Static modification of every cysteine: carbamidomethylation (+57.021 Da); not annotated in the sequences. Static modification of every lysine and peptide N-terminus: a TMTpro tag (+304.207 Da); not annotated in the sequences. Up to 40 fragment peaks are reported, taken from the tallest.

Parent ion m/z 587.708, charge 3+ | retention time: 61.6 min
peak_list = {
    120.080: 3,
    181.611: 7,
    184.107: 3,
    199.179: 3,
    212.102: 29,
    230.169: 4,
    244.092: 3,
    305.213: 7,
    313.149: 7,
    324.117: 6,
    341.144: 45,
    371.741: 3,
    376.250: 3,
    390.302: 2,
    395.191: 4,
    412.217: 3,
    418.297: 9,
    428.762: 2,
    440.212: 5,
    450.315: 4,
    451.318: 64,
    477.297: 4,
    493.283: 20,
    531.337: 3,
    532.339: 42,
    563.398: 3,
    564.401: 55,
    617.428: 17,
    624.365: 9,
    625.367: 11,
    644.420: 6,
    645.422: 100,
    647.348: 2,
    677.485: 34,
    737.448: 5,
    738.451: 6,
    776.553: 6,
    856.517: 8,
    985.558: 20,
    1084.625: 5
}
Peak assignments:
184.107,internal PN-CO
212.102,internal PN
244.092,internal NE
305.213,tag ion
341.144,internal PNE
390.302,a1
418.297,b1
440.212,internal PNEV
451.318,y1
532.339,b2
564.401,y2
617.428,a3
645.422,b3
677.485,y3
776.553,y4
856.517,b5
985.558,b6
1084.625,b7
Putative IDs:
  INIPNEVLLK (99%)
Mods: only the fixed ones | Chemical formula: C69[13C]14H143N15[15N]4O21 | Calculated mass: 1760.1057 Da | Share of listed intensity explained: 80% | Backbone bonds with an ion: 8 of 9 | Protein: Zinc finger protein 518A (ZNF518A, Q6AHZ1) | Residues: 55-64 | Taxon: Homo sapiens | Precursor neutral mass: 1760.102 Da

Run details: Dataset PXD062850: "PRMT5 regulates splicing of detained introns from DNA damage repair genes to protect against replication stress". Sample organism: Homo sapiens. Experimental condition: material: Merkel cell carcinoma cells. Cleaved with trypsin. Spectra were recorded on Orbitrap Eclipse using HCD fragmentation.